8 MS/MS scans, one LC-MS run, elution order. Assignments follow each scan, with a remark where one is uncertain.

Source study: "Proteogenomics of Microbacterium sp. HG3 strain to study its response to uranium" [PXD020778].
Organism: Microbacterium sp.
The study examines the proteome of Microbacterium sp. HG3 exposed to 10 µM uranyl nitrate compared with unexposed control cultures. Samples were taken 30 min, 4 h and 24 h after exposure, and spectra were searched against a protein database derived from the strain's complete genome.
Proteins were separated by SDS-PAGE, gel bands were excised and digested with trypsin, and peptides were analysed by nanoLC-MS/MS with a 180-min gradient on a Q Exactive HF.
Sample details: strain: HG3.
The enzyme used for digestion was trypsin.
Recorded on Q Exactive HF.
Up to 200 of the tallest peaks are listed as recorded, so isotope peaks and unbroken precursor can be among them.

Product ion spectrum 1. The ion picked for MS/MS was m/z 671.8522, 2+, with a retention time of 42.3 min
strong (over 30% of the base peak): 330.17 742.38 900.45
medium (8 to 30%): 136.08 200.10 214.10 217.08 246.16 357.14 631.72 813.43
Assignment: TDLISAPGAAAEAR, probability 90%
Molecular formula: C56H95N17O21
Precursor mass error: +0.7 ppm
Residues the ladder does not order: T1-D2, P7-E12, A13-R14
Peak annotations: 742.38 = y8, 900.45 = y10, 330.17 = b3, 200.10 = internal GAA, 217.08 = b2, 813.43 = y9, 246.16 = y2

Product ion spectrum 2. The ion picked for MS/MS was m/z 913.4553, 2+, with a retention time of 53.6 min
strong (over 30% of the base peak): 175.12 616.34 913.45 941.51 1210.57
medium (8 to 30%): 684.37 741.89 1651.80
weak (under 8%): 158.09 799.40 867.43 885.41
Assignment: IDDN[+0.9840]GNRVPLDVAVGDR, probability 60% / IDDN[+0.9840]GNRVPIDVAVGDR, probability 30%
These differ only by I and L, which have the same mass.
Peak annotations, assuming the first: 913.45 = p^2, 616.34 = y6, 175.12 = y1, 1210.57 = b11, 941.51 = y9, 684.37 = y13^2, 1651.80 = b16, 741.89 = y14^2, 885.41 = b8, 799.40 = y15^2, 158.09 = y1-NH3

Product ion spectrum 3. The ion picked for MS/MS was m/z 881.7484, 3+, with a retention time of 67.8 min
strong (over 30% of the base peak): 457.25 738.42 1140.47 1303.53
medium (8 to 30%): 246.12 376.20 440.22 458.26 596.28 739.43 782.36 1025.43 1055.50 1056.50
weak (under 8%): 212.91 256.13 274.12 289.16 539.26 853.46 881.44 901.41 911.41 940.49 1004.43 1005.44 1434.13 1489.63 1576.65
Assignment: ELEQDTGGAPGFANTVDSDPALPANR with an M+1 precursor, probability 70% / ELEQDTGGAPGFAN[+0.9840]TVDSDPALPANR, probability 20%
The 1 Da shift has two readings: isotope or deamidation.
Peak annotations, assuming the first: 457.25 = y4, 738.42 = y7, 1055.50 = y10, 739.43 = y7+i, 458.26 = y4+i, 1056.50 = y10+i, 440.22 = y4-NH3, 289.16 = y2, 853.46 = y8, 901.41 = b9, 940.49 = y9

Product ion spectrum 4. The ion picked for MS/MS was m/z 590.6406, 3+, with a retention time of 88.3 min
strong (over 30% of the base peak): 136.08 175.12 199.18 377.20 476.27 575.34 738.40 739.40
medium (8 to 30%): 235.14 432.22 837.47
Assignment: QFISGAGEAAVYVVMAR with an M+1 precursor, probability 90%
Molecular formula: C79H125N21O23S
Residues the ladder does not order: Q1-A10, M15-A16
Peak annotations: 136.08 = Y immonium, 738.40 = y6, 175.12 = y1, 476.27 = y4, 575.34 = y5, 377.20 = y3, 739.40 = y6+i, 837.47 = y7

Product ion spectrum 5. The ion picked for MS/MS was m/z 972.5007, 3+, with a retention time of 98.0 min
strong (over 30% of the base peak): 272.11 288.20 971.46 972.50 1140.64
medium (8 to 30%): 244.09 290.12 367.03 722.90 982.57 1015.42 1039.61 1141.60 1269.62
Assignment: GTMLDASSVFYM[+15.9949]DKLVTGPAGVGVVDIR with an M+1 precursor, probability 30% / GTMLDASTVFYMDKLVTGPAGVGVVDIR with an M+3 precursor, probability 30%
Different peptides fit this precursor.
Peak annotations, assuming the first: 288.20 = y2, 1140.64 = y12, 272.11 = b3-H2O, 290.12 = b3, 982.57 = y10

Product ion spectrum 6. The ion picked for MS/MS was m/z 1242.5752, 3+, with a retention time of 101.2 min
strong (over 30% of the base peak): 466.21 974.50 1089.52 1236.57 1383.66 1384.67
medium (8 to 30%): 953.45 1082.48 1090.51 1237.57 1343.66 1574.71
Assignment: AGHEAPYNIELFSGSPDDANSAVFFN[+0.9840]GAM[+15.9949]DVLQPK, probability 60%
Peak annotations: 1383.66 = y12, 1236.57 = y11, 466.21 = b5, 1089.52 = y10, 1384.67 = y12+i, 974.50 = y9, 953.45 = b9, 1082.48 = b10, 1237.57 = y11+i

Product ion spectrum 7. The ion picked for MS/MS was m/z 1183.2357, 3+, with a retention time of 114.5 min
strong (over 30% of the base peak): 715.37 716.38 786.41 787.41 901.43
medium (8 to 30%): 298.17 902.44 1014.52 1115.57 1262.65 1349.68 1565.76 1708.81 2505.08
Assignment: GTESGLSGGGGYAAFVMPTVAAGASSFTLDAPAGSLDR with an M+2 precursor, probability 60%
Peak annotations: 715.37 = y7, 786.41 = y8, 787.41 = y8+i, 716.38 = y7+i, 901.43 = y9, 1115.57 = y11, 1262.65 = y12, 1014.52 = y10, 298.17 = internal PTV, 902.44 = y9+i, 1349.68 = y13

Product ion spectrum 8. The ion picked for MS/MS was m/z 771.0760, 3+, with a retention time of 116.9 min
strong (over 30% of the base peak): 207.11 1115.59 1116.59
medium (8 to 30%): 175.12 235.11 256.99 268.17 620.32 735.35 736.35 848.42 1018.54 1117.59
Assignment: AYLDAGATAVFIPGILDMNVTR with an M+3 precursor, probability 90%
Molecular formula: C104H166N26O31S
Residues the ladder does not order: A1-Y2, L3-I12, G14-I15, M18-T21
Peak annotations: 1115.59 = y10, 1116.59 = y10+i, 207.11 = a2, 735.35 = y6, 235.11 = b2, 620.32 = y5, 268.17 = internal IPG, 1018.54 = y9, 848.42 = y7, 1117.59 = y10+2i, 736.35 = y6+i, 175.12 = y1